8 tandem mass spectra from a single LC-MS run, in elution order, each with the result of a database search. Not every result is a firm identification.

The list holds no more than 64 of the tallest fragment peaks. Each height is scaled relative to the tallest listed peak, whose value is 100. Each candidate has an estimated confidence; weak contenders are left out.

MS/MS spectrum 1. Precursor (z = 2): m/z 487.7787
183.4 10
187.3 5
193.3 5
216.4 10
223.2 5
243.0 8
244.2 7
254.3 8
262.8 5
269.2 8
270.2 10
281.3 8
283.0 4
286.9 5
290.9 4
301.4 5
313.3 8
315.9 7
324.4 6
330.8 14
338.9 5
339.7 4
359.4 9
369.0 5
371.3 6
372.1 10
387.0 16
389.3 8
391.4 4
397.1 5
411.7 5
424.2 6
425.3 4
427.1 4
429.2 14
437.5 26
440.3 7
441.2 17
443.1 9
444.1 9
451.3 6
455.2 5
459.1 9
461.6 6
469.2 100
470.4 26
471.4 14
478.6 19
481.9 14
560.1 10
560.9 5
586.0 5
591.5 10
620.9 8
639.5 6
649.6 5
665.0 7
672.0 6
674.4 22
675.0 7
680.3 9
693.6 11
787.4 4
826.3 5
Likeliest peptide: none found

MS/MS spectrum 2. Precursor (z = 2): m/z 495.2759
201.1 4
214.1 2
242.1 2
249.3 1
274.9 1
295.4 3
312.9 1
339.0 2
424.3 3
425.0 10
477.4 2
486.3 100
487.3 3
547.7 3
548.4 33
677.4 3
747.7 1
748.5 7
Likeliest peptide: QIAEPYIR
Match probability: 0.70
Other candidates: none
Assigned peaks: b3-H2O 295.4, b4-H2O 424.3, b4-NH3 425.0, precursor-H2O(2+) 486.3, y4 548.4, y5 677.4, y6 748.5

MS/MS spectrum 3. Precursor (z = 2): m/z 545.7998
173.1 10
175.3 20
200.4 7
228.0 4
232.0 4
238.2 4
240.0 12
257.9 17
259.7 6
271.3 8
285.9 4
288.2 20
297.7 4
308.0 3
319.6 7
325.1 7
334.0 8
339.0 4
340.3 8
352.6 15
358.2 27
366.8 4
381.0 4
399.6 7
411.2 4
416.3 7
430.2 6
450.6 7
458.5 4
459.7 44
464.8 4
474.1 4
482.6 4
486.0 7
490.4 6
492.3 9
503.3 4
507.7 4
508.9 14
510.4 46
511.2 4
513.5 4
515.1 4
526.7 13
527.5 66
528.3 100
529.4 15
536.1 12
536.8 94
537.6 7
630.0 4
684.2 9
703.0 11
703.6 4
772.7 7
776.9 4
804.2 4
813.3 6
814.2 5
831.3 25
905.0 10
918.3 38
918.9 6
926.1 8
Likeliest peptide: no confident match

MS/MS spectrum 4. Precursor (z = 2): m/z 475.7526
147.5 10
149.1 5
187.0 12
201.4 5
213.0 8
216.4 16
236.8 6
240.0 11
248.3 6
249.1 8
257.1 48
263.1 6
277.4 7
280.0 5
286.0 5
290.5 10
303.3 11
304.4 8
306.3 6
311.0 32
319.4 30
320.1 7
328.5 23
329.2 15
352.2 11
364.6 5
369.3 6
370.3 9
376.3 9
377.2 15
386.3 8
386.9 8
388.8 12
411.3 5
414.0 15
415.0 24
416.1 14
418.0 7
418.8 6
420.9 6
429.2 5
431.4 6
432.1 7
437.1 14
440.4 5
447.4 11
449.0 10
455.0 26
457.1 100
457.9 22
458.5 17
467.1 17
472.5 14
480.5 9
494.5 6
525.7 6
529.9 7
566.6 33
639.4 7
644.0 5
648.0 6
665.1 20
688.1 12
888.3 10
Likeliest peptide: no reliable match

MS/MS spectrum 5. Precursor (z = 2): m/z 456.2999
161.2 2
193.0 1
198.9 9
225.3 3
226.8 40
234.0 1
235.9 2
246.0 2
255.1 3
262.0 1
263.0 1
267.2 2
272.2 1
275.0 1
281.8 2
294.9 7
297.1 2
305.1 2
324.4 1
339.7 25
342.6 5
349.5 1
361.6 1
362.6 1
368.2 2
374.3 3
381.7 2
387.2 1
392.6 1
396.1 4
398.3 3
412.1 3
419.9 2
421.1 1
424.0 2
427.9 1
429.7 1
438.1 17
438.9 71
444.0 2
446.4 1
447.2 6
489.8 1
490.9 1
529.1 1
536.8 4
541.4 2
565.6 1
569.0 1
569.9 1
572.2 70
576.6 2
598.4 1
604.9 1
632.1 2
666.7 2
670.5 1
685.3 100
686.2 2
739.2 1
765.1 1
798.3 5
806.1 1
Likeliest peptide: none found

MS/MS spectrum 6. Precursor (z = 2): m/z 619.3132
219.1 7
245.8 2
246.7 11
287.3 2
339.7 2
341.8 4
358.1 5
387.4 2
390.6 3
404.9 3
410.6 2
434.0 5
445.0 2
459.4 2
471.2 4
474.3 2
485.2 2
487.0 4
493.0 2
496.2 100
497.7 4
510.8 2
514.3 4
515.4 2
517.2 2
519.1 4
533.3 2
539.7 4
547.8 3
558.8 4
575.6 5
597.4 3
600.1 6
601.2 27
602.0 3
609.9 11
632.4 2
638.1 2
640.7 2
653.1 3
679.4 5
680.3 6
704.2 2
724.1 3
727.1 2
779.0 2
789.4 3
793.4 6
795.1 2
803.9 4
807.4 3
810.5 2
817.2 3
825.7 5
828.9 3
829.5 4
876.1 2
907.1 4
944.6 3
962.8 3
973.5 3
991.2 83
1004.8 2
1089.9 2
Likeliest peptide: FVPTLMDEASK
Match probability: 0.35
Other candidates: none
Assigned peaks: a2 219.1, b2 246.7, y4 434.0, b4 445.0, y9(2+) 496.2, precursor-H2O(2+) 609.9, y6 680.3, y7 793.4, y9-H2O 973.5, y9 991.2

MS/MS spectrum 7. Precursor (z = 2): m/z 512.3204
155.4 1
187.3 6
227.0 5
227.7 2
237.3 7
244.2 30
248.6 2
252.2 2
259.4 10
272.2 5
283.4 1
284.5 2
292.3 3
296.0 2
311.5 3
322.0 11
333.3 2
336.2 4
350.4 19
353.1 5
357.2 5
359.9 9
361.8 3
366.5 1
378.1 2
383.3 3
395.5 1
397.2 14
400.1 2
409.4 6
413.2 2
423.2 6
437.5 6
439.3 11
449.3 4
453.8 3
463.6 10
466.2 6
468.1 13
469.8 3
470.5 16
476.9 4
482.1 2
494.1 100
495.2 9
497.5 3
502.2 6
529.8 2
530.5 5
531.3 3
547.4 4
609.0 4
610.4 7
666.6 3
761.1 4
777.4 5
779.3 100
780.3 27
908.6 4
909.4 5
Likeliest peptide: no peptide assigned

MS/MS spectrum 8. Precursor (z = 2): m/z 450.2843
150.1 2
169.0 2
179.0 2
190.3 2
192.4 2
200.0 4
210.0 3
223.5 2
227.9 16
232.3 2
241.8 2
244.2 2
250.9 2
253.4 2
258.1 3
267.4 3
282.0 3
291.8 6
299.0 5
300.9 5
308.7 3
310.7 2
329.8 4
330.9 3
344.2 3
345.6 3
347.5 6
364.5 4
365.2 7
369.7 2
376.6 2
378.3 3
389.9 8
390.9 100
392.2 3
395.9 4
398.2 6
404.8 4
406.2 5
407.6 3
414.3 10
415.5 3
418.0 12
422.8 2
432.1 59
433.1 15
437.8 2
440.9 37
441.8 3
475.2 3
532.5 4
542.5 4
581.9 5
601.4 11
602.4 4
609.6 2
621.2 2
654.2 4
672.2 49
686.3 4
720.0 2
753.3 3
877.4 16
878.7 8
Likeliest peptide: no reliable match

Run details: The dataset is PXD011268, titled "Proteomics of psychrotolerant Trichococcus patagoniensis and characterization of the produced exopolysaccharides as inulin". The sample under study is from Trichococcus patagoniensis. The study examines cold adaptation in the psychrotolerant bacterium Trichococcus patagoniensis, which grows best at 30 °C but can grow below 0 °C and produces exopolysaccharide in the cold. Proteomes of cells grown at 0 °C and 30 °C were compared in quadruplicate cultures. Each sample was split into 4 gel slices, and the exopolysaccharide was characterised. Sample conditions: strain: DSM 18806T; material: cells; treatment: growth at 30 °C; extract: French press lysate, in-gel tryptic digest; fraction: gel slice d. Protein cleavage by trypsin. Spectra from LTQ Orbitrap, fragmentation method CID. Fragment masses are of low resolution, good to about 0.5 m/z.